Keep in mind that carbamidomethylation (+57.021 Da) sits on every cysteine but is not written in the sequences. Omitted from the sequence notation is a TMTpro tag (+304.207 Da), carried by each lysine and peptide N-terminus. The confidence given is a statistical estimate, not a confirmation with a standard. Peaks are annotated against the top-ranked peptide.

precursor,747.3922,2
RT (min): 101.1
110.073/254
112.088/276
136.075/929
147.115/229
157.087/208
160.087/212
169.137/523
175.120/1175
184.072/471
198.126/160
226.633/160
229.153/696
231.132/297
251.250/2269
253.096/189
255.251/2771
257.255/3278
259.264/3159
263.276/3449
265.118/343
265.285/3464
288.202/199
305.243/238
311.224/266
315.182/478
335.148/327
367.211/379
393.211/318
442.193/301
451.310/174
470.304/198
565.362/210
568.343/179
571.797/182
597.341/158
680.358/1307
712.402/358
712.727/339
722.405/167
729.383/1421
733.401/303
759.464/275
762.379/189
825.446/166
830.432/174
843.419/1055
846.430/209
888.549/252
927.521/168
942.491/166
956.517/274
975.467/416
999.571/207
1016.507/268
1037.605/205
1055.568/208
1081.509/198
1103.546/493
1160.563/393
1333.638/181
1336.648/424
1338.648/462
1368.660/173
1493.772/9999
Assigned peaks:
- y1, 175.120
- y4, 470.304
- y8, 975.467
- b4, 733.401
- p, 1493.772
- immonium R-NH3, 112.088
Top hit: VDVDCMPVVR
Assignment confidence: 0.90
Formula: C57[13C]7H109N15[15N]2O19S2 | Calculated monoisotopic mass: 1492.7703 Da | Precursor error: -0.3 ppm | Backbone bonds with an ion: 4 of 9 | Protein match: Galectin-3-binding protein (Lgals3bp, G3H3E4) | Position in protein: 197-206 | Species: Cricetulus griseus | Neutral mass: 1492.770 Da

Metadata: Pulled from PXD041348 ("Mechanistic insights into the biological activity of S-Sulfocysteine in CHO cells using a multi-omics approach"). Derived from Cricetulus griseus. Conditions of this sample: run type: fraction series; strain: CHO-K1 GS; material: cells; extract: tryptic peptides, high pH reversed-phase fraction; fraction: fraction 2. The peptides result from digestion with trypsin. The peptides were measured on timsTOF Pro.